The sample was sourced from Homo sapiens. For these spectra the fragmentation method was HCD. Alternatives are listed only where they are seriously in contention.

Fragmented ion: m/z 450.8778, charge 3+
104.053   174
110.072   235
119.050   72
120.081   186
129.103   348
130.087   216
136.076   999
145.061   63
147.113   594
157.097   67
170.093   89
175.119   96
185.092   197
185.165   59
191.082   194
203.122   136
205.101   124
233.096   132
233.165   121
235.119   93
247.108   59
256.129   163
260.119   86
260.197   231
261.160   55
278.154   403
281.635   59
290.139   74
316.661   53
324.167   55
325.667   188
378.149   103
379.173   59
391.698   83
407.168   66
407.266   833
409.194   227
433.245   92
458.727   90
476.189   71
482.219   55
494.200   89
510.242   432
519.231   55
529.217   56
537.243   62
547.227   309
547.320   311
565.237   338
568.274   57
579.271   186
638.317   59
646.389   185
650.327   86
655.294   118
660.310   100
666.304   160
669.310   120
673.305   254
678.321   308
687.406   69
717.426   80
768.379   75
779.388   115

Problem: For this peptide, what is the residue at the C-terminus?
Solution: Lysine, K.

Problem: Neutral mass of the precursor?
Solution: The calculation (m/z − 1.00728) × 3 returns 1349.612 Da.

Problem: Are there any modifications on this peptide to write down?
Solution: No modifications to list.

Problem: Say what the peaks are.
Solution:
147.113	y1
278.154	y2
409.194	y3
205.101	y3(2+)
510.242	y4
673.305	y5
407.168	b4
494.200	b5
565.237	b6
678.321	b7
537.243	b10(2+)
129.103	y1-H2O
130.087	y1-NH3
247.108	y4-NH3(2+)
655.294	y5-H2O
768.379	y6-H2O
476.189	b5-H2O
547.227	b6-H2O
660.310	b7-H2O
145.061	a2
379.173	a4
650.327	a7
233.096	int. TM
235.119	int. PH
104.053	imm. M
110.072	imm. H
136.076	imm. Y

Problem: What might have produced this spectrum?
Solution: DGPHSALYTMMK, probability 0.99

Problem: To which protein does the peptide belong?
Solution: Pumilio homolog 1 (PUM1, Q14671), residues 1106 to 1117 (not unique: other genes encoding it, 1).

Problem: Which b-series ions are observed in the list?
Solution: b4, b5, b6, b7 and b10.

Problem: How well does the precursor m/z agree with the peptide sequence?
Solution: Against the calculated m/z of 450.8775, the error is +0.6 ppm.